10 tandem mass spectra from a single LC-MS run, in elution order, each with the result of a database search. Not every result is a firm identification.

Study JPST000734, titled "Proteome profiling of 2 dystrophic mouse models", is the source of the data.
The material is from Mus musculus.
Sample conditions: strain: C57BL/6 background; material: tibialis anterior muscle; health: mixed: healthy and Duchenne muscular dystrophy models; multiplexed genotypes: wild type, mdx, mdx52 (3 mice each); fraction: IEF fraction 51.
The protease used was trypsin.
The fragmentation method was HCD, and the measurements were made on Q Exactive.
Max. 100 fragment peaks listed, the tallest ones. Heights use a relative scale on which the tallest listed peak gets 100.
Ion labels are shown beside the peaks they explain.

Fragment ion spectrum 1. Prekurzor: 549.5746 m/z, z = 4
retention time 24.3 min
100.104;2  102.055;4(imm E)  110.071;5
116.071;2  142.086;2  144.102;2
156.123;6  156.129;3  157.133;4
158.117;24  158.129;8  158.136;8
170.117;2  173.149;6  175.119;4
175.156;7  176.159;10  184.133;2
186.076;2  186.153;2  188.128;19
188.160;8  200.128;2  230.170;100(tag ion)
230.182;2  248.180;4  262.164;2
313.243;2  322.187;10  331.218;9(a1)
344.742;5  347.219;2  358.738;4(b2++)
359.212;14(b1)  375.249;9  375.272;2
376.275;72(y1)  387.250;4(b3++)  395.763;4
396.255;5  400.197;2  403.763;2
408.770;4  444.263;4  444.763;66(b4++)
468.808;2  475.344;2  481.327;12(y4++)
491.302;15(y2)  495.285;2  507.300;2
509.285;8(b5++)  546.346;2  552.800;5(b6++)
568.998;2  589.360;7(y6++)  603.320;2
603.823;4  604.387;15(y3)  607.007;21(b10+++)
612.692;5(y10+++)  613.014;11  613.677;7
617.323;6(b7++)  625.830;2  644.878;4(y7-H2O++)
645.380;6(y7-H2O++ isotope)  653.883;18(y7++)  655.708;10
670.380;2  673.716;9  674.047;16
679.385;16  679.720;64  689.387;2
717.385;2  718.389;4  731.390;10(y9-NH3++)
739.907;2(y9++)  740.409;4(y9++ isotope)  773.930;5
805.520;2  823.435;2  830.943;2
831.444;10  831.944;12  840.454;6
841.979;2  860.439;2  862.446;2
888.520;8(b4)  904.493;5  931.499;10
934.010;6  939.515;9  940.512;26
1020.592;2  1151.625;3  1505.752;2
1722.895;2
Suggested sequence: [TMT6plex]-EK[TMT6plex]GDESEK[TMT6plex]LDK[TMT6plex] at M+1 [99%]

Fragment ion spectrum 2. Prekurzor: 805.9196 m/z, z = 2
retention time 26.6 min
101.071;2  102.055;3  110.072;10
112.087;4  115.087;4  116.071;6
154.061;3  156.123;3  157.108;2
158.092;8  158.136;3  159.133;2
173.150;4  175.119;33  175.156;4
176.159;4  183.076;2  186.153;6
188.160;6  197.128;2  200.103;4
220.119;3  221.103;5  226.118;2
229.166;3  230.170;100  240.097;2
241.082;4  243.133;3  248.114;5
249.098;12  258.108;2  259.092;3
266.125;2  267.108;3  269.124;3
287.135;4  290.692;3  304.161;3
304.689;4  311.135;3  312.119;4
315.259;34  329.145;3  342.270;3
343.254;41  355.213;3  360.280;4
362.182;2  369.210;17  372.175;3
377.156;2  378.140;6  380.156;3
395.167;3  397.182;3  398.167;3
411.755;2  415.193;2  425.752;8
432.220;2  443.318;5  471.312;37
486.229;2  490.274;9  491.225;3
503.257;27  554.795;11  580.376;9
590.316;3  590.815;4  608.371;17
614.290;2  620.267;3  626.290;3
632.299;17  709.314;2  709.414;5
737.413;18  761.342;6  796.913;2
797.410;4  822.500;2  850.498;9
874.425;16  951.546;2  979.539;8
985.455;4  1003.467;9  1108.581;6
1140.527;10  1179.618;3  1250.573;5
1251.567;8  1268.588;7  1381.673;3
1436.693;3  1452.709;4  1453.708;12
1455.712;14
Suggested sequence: unassigned

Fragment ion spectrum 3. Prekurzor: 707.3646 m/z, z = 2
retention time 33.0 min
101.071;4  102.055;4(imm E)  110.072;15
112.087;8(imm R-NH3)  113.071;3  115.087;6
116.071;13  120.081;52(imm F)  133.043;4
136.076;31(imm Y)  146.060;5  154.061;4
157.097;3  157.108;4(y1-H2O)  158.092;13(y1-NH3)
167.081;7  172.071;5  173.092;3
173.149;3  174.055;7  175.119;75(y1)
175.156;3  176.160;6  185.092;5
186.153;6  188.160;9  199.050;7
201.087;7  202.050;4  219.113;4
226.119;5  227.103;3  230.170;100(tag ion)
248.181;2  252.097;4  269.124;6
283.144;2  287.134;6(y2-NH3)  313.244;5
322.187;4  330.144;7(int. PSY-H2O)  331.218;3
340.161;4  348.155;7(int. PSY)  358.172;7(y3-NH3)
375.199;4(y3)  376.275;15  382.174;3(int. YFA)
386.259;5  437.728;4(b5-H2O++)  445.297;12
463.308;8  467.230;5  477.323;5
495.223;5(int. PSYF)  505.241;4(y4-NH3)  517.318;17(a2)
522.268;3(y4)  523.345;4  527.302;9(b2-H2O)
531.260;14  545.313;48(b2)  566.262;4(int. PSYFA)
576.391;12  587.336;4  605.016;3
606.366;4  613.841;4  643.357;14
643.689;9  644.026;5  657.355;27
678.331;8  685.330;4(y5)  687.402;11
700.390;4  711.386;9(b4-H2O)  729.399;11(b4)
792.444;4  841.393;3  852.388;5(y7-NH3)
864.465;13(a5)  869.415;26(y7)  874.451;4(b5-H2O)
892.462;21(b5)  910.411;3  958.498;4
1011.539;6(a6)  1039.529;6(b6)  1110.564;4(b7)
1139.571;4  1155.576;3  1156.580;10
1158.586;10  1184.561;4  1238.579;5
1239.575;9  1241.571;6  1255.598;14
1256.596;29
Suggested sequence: [TMT6plex]-SK[Succinyl]PSYFAER [90%]

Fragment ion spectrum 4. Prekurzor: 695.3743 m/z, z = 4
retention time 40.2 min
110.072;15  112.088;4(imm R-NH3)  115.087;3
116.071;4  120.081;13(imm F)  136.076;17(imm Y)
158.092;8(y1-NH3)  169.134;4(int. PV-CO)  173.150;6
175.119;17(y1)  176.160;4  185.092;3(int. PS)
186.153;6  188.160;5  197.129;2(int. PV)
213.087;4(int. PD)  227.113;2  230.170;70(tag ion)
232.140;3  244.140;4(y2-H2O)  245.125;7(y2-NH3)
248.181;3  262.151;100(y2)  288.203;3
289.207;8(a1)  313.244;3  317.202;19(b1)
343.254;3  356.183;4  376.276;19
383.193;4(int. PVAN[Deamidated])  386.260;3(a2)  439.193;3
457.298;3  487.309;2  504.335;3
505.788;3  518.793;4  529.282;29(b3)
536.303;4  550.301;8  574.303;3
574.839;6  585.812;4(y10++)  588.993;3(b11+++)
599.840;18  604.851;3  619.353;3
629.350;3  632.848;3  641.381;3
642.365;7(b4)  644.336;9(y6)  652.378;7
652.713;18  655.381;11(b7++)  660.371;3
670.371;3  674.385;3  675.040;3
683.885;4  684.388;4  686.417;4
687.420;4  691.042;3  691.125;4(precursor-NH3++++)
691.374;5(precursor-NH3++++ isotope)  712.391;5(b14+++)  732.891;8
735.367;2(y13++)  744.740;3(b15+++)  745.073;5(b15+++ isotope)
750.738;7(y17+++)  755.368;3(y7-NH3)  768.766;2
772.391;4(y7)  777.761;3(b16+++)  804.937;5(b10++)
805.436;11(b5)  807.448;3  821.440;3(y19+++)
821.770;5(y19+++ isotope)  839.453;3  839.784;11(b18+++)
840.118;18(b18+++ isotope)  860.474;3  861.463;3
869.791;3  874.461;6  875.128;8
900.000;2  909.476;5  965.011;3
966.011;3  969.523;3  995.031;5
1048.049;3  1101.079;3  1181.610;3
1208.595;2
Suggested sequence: [TMT6plex]-SPDLYFK[TMT6plex]PSDRIEQPVAN[Deamidated]SR [99%]

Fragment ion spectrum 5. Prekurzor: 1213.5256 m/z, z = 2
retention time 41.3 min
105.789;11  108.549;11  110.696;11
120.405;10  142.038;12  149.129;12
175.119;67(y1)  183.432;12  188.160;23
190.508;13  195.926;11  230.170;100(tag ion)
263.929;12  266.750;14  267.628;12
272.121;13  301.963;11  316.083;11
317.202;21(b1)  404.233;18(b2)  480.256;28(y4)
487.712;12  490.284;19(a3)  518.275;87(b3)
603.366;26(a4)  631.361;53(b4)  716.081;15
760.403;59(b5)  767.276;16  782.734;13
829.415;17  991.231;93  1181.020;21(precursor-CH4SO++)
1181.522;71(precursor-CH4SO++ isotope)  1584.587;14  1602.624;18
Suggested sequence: [TMT6plex]-SSNLESM[Oxidation]STC[Carbamidomethyl]GAC[Carbamidomethyl]WEAYAR at M+1 [75%] or [TMT6plex]-SSNLESMSTC[Carbamidomethyl]GAC[Carbamidomethyl]W[Oxidation]EAYAR at M+1 [15%]
Positional isomers that this scan does not fully resolve.

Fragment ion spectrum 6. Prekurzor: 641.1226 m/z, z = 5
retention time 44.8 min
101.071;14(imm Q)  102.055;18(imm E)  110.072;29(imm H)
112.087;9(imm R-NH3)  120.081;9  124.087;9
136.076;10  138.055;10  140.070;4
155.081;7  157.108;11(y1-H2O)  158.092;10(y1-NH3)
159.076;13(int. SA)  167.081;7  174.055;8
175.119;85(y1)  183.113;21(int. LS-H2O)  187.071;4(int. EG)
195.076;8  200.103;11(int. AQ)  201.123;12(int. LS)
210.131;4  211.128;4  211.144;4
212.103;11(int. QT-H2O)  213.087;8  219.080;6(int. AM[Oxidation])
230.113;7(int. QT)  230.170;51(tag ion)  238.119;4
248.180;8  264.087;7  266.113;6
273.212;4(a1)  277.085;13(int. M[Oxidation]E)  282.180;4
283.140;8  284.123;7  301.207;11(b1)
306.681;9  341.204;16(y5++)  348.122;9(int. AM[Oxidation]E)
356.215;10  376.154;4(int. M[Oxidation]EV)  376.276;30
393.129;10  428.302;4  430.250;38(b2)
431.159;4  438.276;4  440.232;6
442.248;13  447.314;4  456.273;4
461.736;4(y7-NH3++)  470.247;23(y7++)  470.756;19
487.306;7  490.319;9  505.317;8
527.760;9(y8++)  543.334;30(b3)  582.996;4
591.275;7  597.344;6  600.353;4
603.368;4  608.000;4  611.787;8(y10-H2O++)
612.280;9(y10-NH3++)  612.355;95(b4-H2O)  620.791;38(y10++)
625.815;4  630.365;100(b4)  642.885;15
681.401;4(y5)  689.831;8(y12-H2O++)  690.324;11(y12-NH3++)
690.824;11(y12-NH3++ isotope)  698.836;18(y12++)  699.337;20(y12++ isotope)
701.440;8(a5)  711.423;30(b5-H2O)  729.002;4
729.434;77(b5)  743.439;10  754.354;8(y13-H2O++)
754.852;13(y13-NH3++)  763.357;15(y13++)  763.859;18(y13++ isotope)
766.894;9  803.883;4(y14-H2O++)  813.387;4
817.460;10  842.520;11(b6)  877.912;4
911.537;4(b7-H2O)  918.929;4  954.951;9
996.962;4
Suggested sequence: [TMT6plex]-AELSVLSAQTAM[Oxidation]EVEGVGEDEEHRGRR at M+1 [99%]

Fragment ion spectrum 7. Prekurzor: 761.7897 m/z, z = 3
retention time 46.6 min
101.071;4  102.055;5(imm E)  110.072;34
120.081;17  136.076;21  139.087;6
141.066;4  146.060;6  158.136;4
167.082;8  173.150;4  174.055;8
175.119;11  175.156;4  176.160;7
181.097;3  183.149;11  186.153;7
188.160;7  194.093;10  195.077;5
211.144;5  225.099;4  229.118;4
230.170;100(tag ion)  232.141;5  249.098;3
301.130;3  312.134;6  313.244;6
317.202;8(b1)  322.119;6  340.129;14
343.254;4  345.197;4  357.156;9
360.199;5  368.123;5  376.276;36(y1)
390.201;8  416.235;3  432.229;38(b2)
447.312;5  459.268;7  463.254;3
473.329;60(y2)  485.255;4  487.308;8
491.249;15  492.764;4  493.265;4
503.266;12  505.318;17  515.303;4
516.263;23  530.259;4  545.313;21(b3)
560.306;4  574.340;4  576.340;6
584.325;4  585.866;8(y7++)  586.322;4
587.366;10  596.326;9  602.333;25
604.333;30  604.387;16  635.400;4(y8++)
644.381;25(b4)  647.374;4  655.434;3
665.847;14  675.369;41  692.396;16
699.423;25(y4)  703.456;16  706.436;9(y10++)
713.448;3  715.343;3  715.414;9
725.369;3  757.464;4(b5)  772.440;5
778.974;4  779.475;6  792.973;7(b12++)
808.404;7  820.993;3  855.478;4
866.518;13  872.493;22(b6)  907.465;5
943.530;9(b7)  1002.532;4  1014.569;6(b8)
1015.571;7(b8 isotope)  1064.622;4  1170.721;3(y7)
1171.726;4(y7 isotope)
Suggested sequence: [TMT6plex]-SDLVLDAAVGGK[TMT6plex]PEPK[TMT6plex] [99%]

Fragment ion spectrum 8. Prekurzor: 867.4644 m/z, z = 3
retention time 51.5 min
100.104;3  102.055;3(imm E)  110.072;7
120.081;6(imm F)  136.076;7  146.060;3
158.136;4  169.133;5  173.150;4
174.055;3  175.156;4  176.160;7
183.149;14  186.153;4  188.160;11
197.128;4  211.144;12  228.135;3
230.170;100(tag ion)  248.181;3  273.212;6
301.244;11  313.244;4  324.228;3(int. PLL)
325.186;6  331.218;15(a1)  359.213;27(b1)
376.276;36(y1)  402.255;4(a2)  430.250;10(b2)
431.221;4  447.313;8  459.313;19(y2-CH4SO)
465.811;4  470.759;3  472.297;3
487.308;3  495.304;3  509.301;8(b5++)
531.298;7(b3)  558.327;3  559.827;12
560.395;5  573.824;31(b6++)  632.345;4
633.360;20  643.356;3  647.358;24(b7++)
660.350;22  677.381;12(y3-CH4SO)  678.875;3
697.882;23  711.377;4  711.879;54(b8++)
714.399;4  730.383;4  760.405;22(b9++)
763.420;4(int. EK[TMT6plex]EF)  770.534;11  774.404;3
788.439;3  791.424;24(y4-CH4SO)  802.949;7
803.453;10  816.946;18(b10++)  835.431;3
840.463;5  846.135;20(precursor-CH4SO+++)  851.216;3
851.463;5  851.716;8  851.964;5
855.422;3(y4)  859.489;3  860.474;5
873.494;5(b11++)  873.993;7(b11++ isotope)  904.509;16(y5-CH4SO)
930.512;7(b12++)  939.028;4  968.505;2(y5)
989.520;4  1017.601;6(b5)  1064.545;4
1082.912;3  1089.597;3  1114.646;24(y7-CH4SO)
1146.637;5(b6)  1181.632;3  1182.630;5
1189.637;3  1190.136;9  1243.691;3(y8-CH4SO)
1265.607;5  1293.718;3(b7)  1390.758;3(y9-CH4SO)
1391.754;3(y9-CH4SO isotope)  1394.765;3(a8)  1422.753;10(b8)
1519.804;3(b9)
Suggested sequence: [TMT6plex]-EATEK[TMT6plex]EFEPLLNW[Dioxidation]M[Oxidation]K[TMT6plex] [90%]

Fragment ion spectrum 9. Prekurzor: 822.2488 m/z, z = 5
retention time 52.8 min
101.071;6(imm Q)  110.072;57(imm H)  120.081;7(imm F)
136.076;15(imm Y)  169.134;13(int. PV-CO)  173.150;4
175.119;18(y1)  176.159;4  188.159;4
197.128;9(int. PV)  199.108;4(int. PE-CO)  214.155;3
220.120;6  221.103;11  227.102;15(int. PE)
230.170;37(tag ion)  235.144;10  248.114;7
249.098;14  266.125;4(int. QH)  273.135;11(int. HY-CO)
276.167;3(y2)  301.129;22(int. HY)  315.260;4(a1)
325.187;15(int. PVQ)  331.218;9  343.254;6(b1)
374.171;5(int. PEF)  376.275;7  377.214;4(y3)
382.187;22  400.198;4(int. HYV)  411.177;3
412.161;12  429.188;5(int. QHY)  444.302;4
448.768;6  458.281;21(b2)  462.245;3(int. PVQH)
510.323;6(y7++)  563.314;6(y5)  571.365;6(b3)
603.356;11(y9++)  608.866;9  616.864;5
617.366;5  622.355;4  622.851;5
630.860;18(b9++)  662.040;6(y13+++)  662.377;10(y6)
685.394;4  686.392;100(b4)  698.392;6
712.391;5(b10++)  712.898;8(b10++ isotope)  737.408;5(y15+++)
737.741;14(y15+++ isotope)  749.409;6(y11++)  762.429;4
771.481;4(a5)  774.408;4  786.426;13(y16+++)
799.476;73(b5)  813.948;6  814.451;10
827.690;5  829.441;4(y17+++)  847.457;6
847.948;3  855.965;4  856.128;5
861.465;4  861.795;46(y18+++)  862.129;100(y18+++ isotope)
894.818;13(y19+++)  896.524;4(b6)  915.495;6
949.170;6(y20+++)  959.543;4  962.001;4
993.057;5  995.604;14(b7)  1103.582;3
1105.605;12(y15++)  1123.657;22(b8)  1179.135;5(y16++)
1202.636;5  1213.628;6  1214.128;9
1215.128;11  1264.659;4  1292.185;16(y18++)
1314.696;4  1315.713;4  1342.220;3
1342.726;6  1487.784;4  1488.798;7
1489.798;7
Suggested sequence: [TMT6plex]-LDLDLPVQHYVPEFPEK[TMT6plex]EYEGEK[TMT6plex]VSVTTR at M+2 [99%]

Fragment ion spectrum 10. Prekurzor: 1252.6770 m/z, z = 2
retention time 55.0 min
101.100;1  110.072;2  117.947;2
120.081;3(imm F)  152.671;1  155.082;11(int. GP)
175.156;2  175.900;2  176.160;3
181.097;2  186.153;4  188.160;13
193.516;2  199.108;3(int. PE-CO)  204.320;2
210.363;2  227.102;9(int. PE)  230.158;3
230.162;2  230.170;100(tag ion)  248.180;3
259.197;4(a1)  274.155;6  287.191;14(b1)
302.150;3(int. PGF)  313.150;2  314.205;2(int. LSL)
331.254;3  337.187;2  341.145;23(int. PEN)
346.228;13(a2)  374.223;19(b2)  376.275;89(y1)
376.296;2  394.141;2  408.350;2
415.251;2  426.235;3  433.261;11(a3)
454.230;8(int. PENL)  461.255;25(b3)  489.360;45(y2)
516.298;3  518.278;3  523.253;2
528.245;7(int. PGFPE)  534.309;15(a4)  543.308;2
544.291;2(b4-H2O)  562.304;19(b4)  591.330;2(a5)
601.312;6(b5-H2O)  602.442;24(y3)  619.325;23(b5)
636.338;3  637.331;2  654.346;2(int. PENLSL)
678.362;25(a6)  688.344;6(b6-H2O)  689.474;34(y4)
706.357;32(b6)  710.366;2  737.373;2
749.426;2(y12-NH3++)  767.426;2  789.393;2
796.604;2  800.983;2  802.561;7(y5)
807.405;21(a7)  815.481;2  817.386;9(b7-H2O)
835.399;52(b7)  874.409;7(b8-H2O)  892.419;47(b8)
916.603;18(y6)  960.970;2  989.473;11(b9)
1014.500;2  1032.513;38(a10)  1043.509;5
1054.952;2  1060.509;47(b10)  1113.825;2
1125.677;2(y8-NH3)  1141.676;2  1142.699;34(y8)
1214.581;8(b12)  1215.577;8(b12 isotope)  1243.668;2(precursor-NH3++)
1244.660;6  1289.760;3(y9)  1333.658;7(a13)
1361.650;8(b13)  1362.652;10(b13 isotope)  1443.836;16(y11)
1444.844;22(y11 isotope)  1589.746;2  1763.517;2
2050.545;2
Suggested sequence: [TMT6plex]-GSSTGSEGPAPGFPENLSLLK[TMT6plex] at M+1 [99%]